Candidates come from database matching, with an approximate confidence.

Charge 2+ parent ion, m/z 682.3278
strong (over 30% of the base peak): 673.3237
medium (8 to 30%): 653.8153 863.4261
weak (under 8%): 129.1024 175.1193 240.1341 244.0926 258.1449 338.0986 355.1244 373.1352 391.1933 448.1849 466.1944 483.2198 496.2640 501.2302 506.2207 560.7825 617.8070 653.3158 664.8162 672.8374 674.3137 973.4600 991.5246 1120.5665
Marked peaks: y1 (175.1193) | internal-EK-H2O (240.1341) | b2 (244.0926) | internal-EK (258.1449) | b3-H2O (355.1244) | b3 (373.1352) | y3 (391.1933) | b4-H2O (483.2198) | y8 2+ (496.2640) | b4 (501.2302) | y4 (506.2207) | y9 2+ (560.7825) | y10 2+ (617.8070) | parent-H2O 2+ (673.3237) | y7 (863.4261) | b8 (973.4600) | y8 (991.5246) | y9 (1120.5665)
Proposed sequence: ENEKPFIDSER
Certainty: high
Formula: C58H90N16O22; Precursor error: -0.4 ppm

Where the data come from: Conditions of this sample: run type: standard. Precursor fragmentation: HCD. Source: synthetic peptides.